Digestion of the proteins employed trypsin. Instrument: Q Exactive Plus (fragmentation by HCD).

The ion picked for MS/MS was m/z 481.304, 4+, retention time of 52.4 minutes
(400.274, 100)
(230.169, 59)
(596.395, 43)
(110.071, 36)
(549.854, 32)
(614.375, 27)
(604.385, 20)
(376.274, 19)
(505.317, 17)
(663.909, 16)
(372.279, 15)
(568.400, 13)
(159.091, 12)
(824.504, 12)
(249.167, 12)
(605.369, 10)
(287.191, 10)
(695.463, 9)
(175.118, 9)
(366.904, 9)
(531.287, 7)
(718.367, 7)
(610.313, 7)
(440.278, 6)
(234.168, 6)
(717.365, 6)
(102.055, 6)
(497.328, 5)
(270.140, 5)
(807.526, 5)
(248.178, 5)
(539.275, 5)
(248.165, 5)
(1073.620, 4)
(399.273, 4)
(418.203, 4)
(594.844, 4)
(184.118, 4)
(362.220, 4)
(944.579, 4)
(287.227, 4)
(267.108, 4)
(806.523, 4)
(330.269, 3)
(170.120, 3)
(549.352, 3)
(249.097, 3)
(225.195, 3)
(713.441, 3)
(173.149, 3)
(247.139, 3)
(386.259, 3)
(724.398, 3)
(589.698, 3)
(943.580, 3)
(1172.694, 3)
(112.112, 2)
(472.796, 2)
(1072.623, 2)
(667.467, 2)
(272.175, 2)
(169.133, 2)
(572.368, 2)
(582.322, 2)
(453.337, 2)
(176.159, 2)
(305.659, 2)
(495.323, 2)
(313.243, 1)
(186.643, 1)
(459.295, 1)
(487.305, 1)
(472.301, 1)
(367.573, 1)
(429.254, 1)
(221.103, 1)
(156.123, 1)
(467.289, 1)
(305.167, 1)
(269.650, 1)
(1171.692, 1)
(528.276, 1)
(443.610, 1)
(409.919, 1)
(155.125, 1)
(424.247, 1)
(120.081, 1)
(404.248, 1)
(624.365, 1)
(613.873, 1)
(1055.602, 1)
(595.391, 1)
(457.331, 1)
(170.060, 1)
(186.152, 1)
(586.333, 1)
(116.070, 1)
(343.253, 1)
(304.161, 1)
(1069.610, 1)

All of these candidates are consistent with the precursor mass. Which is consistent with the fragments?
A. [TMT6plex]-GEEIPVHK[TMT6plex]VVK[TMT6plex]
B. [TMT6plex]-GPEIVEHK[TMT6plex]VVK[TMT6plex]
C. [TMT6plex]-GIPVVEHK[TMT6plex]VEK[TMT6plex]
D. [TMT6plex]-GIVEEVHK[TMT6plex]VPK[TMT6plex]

C, i.e. [TMT6plex]-GIPVVEHK[TMT6plex]VEK[TMT6plex].

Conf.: 99%
Explained peaks: 102.06 (imm. E), 110.07 (imm. H), 230.17 (intact tag), 249.10 (internal-EH-H2O), 267.11 (internal-EH), 287.19 (b1), 366.90 (y5+++), 372.28 (a2), 376.27 (y1), 400.27 (b2), 409.92 (y6+++), 440.28 (b8+++), 457.33 (internal-K[TMT6plex]V), 487.31 (y2-H2O), 495.32 (internal-HK[TMT6plex]), 497.33 (b3), 505.32 (y2), 549.85 (y5++), 568.40 (a4), 596.40 (b4), 604.39 (y3), 605.37 (y6-H2O++), 614.38 (y6++), 624.37 (internal-EHK[TMT6plex]), 663.91 (y7++), 667.47 (a5), 695.46 (b5), 713.44 (y8++), 824.50 (b6)